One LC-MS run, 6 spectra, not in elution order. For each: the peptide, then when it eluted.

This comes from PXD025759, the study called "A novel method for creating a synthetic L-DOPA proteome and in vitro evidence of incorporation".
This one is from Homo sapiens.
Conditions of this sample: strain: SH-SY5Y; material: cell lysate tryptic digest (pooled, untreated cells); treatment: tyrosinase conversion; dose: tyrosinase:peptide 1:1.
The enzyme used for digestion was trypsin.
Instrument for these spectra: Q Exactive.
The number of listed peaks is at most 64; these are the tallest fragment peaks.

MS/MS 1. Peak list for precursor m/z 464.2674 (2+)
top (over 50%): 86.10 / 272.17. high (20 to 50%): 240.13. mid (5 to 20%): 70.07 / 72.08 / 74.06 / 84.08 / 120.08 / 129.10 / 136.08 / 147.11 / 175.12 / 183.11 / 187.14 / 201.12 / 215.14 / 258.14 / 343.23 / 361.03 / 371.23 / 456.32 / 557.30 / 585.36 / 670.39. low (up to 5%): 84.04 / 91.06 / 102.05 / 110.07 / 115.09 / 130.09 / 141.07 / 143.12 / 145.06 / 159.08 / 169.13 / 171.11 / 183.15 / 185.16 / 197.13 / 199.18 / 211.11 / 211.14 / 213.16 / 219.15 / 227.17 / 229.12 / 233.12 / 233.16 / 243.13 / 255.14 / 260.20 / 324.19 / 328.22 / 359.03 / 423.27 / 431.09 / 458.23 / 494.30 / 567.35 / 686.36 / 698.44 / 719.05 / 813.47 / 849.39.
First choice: (+43.01)-TLLVADPR
ID confidence: fairly high
Alternatives: none close
Fragment annotation: 70.07: immonium P | 72.08: immonium V | 74.06: immonium T | 86.10: immonium L/I | 143.12: internal-VA-CO | 145.06: b(1) | 171.11: internal-VA | 175.12: y(1) | 185.16: internal-LV-CO | 199.18: internal-LL-CO | 213.16: internal-LV | 227.17: internal-LL | 240.13: b(2)-H2O | 255.14: y(2)-NH3 | 258.14: b(2) | 272.17: y(2) | 343.23: a(3) | 371.23: b(3) | 458.23: y(4) | 557.30: y(5) | 670.39: y(6)
Retention time: 69.2 min

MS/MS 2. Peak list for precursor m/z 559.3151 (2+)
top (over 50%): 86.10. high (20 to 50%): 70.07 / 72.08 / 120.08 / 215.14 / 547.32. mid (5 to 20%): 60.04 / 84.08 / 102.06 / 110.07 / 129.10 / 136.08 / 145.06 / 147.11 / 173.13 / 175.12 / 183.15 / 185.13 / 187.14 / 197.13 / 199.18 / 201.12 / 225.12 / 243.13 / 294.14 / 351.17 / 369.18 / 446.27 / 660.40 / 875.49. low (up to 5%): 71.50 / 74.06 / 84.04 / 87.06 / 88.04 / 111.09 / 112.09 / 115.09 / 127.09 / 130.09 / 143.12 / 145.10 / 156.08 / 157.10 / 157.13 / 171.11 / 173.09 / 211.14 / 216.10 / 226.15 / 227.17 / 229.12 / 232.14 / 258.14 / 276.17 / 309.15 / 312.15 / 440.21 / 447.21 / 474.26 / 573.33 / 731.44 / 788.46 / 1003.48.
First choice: ELSGALTGLTR
ID confidence: high
Alternatives: none close
Fragment annotation: 60.04: immonium S | 74.06: immonium T | 84.04: immonium E-H2O | 86.10: immonium L/I | 102.06: a(1) | 112.09: immonium R-NH3 | 143.12: internal-GL-CO | 145.06: internal-SG | 157.13: internal-AL-CO | 171.11: internal-GL | 173.13: internal-LS-CO | 175.12: y(1) | 185.13: internal-AL | 201.12: internal-LS | 215.14: a(2) | 216.10: internal-SGA | 225.12: b(2)-H2O | 243.13: b(2) | 258.14: internal-LSG | 276.17: y(2) | 312.15: b(3)-H2O | 369.18: b(4)-H2O | 440.21: b(5)-H2O | 446.27: y(4) | 547.32: y(5) | 660.40: y(6) | 731.44: y(7) | 788.46: y(8) | 875.49: y(9)
Retention time: 68.6 min

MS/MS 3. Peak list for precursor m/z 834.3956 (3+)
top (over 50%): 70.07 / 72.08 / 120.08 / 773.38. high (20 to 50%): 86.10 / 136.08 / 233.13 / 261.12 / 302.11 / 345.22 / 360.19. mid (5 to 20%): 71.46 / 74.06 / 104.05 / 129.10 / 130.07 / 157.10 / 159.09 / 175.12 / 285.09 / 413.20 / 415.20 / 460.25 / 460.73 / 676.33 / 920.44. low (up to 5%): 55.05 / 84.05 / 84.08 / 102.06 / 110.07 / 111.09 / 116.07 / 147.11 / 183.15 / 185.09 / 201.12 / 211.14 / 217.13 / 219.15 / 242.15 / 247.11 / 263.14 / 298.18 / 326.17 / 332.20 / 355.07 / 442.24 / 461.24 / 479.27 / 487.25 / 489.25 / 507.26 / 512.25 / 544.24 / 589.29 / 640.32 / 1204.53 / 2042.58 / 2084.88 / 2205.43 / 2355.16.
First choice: WDLPLSDMYTPYVFPSEN(+0.98)GLR
ID confidence: high
Alternatives: none close
Fragment annotation: 70.07: immonium P | 72.08: immonium V | 74.06: immonium T | 84.05: immonium E-H2O | 86.10: immonium L/I | 102.06: immonium E | 104.05: immonium M | 120.08: immonium F | 136.08: immonium Y | 157.10: internal-PS-CO | 159.09: immonium W | 175.12: y(1) | 183.15: internal-LP-CO | 185.09: internal-PS | 201.12: internal-LS | 211.14: internal-LP | 233.13: internal-PY-CO | 261.12: internal-PY | 263.14: internal-YV | 298.18: internal-PLS | 302.11: b(2) | 326.17: internal-DLP | 345.22: y(3) | 360.19: internal-PYV | 413.20: internal-PLSD | 415.20: b(3) | 442.24: y(4)-H2O | 460.25: y(4) | 460.73: y(8)^2+ | 461.24: internal-TPYV | 507.26: internal-PYVF | 512.25: b(4) | 544.24: internal-PLSDM | 589.29: y(5) | 640.32: y(11)^2+ | 676.33: y(6) | 773.38: y(7) | 920.44: y(8) | 1204.53: b(10)-H2O
Retention time: 114.2 min

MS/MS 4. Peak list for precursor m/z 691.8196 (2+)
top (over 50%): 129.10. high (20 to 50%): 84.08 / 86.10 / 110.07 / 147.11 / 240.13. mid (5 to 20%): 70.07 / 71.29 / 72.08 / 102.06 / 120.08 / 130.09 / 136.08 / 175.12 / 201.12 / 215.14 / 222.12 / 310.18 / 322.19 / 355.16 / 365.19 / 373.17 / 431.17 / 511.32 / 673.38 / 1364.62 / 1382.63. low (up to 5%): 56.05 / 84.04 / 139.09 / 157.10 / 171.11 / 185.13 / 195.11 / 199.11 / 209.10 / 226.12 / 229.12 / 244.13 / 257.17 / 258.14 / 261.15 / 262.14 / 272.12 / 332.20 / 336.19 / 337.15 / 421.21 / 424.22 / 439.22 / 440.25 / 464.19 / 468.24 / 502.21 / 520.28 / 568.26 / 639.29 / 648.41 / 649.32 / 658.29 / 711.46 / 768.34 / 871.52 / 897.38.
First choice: EKDLEEAEEYK
ID confidence: high
Alternatives: none close
Fragment annotation: 84.04: immonium E-H2O | 84.08: immonium K-NH3 | 86.10: immonium L/I | 102.06: a(1) | 129.10: y(1)-H2O | 130.09: y(1)-NH3 | 136.08: immonium Y | 147.11: y(1) | 240.13: b(2)-H2O | 258.14: b(2) | 310.18: y(2) | 355.16: b(3)-H2O | 373.17: b(3) | 421.21: y(3)-H2O | 439.22: y(3) | 468.24: b(4)-H2O | 568.26: y(4) | 639.29: y(5) | 768.34: y(6) | 897.38: y(7) | 1382.63: parent
Retention time: 46.5 min

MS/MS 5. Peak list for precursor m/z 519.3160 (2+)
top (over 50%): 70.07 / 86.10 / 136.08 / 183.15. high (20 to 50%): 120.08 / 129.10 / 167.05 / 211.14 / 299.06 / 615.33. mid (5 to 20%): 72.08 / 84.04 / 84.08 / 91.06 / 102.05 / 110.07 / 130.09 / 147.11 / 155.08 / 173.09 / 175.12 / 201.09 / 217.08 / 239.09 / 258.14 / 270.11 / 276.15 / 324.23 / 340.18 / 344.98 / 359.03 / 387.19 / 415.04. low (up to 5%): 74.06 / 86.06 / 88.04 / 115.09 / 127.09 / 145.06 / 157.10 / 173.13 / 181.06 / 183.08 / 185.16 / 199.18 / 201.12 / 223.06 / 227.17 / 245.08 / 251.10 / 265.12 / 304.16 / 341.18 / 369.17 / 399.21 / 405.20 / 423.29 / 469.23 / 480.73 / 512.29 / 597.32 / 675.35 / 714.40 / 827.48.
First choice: PLLVPLEEK
ID confidence: high
Alternatives: none close
Fragment annotation: 70.07: immonium P | 72.08: immonium V | 84.04: immonium E-H2O | 84.08: immonium K-NH3 | 86.10: immonium L/I | 102.05: immonium E | 129.10: y(1)-H2O | 130.09: y(1)-NH3 | 147.11: y(1) | 183.15: a(2) | 199.18: internal-LL-CO | 211.14: b(2) | 227.17: internal-LL | 258.14: y(2)-H2O | 276.15: y(2) | 324.23: b(3) | 340.18: internal-PLE | 387.19: y(3)-H2O | 405.20: y(3) | 423.29: b(4) | 469.23: internal-PLEE | 597.32: y(5)-H2O | 615.33: y(5) | 714.40: y(6) | 827.48: y(7)
Retention time: 75.2 min

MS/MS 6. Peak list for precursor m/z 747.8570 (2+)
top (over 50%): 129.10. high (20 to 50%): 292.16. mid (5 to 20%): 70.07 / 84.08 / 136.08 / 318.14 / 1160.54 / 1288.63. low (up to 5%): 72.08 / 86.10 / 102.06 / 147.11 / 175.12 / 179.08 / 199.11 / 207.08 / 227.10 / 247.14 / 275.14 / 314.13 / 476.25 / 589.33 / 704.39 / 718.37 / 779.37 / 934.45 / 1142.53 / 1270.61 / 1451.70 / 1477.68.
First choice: (+43.01)-YKPESEELTAER
ID confidence: fairly high
Alternatives: none close
Fragment annotation: 70.07: immonium P | 84.08: immonium K-NH3 | 86.10: immonium L/I | 102.06: immonium E | 136.08: immonium Y | 175.12: y(1) | 179.08: a(1) | 207.08: b(1) | 314.13: internal-PES | 318.14: b(2)-NH3 | 476.25: y(4) | 589.33: y(5) | 718.37: y(6) | 934.45: y(8) | 1142.53: y(10)-H2O | 1160.54: y(10) | 1270.61: y(11)-H2O | 1288.63: y(11)
Retention time: 55.6 min